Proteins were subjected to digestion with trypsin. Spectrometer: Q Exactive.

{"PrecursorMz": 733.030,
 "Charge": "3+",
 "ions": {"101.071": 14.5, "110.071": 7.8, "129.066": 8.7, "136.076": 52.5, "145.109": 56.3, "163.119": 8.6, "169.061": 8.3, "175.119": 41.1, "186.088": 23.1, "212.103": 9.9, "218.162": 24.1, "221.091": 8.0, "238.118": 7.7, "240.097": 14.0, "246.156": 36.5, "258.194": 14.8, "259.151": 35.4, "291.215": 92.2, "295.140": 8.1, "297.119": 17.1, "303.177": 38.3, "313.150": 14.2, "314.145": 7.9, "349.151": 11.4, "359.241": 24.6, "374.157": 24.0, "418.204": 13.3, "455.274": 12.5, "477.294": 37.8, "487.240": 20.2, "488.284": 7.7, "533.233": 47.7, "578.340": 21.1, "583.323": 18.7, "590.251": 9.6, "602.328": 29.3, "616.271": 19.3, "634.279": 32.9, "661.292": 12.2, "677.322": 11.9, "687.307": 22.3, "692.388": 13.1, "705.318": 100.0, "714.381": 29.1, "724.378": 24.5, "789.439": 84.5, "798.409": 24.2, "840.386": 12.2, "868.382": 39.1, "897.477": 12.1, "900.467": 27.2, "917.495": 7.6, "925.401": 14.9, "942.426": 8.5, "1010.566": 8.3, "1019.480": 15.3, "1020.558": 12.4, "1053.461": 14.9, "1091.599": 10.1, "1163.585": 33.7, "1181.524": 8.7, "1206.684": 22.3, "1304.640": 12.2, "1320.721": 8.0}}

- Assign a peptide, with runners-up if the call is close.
  [iTRAQ4plex]-SEGDTAYGQQVQPNTWK[iTRAQ4plex]
ID confidence: 99%
Also possible: nothing close

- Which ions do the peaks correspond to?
  * 101.071 = imm Q
* 136.076 = imm Y
* 145.109 = whole tag
* 186.088 = internal GQ
* 212.103 = internal PN
* 221.091 = internal YG
* 291.215 = y1
* 295.140 = internal PNT-H2O
* 313.150 = internal PNT
* 314.145 = internal GQQ
* 349.151 = internal YGQ
* 418.204 = b3
* 477.294 = y2
* 533.233 = b4
* 578.340 = y3
* 616.271 = b5-H2O
* 634.279 = b5
* 677.322 = a6
* 687.307 = b6-H2O
* 692.388 = y4
* 705.318 = b6
* 789.439 = y5
* 840.386 = a7
* 868.382 = b7
* 900.467 = y6-NH3
* 917.495 = y6
* 925.401 = b8
* 1053.461 = b9
* 1181.524 = b10